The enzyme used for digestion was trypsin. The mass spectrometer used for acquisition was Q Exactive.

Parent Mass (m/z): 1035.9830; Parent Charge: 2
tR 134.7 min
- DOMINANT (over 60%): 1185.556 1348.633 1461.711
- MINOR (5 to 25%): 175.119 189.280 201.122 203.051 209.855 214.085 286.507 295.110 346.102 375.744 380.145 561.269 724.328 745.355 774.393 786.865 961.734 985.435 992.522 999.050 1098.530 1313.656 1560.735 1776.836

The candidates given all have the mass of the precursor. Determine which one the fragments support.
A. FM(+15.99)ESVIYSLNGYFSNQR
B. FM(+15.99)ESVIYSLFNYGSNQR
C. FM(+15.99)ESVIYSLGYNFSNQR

B fits best. The number of matched b and y ions is 8 for A, 10 for B and 8 for C.

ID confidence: almost certain, 99%
Interpreted peaks:
y11	1348.63
y12	1461.71
y10	1185.56
y8	985.44
y9	1098.53
y15	1776.84
b2	295.11
y5	561.27
y6	724.33
y1	175.12
SL internal	201.12